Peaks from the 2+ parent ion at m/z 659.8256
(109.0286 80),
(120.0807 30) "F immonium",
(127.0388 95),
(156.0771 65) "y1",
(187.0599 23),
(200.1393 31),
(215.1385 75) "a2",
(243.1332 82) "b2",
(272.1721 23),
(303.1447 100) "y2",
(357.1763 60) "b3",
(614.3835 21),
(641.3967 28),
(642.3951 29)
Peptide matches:
1) IENINGEFVFH (0.80)
2) anything else (0.20)

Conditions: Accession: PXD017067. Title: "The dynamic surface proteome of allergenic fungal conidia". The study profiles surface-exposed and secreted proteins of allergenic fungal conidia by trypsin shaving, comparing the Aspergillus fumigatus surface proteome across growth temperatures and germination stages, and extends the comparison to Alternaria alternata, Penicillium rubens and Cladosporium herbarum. Proteins were subjected to digestion with trypsin. The instrument in this experiment was Q Exactive.